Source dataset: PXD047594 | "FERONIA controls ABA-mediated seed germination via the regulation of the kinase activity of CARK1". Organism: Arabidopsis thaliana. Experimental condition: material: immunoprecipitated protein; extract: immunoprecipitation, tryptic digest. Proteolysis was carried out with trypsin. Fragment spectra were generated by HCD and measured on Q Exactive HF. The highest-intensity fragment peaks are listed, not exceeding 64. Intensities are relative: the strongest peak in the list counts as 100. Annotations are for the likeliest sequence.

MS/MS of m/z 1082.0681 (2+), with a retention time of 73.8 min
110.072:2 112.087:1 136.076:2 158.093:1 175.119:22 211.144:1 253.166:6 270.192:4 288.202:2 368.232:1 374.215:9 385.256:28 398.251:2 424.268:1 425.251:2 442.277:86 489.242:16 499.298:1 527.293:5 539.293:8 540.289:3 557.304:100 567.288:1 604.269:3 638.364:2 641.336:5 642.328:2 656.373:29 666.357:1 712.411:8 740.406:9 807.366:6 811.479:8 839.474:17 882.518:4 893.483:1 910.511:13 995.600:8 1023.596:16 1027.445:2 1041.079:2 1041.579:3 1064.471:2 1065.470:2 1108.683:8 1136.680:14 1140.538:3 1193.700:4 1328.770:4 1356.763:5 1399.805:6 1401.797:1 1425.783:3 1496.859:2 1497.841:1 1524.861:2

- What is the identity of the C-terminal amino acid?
  Arginine, i.e. R.

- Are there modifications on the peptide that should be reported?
  Yes - trioxidation on C13.

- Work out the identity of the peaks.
  y1 +R 175.119
y2 +L 288.202
y3 +P 385.256
y4 +G 442.277
y5 +D 557.304
y6 +V 656.373
y7 +C(triox) 807.366
y9 +GY 1027.445
y10 +L 1140.538
b2 +LR 270.192
b3 +Q 398.251
b4 +E 527.293
b5 +N 641.336
b6 +V 740.406
b7 +V 839.474
b8 +A 910.511
b9 +L 1023.596
b10 +L 1136.680
b11 +G 1193.700
b12 +Y 1356.763
y1-NH3 158.093
y3-NH3 368.232
y4-H2O 424.268
y4-NH3 425.251
y5-H2O 539.293
y6-H2O 638.364
b2-NH3 253.166
b8-NH3 893.483
a4 499.298
a6 712.411
a7 811.479
a8 882.518
a9 995.600
a10 1108.683
a12 1328.770
int. PL 211.144
immonium R-NH3 112.087
immonium Y 136.076

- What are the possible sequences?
  LRQENVVALLGYC(triox)VDGPLR - fairly high

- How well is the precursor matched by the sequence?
  A theoretical m/z of 1082.0650 puts the error at +2.9 ppm.

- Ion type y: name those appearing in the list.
  y1, y2, y3, y4, y5, y6, y7, y9 and y10.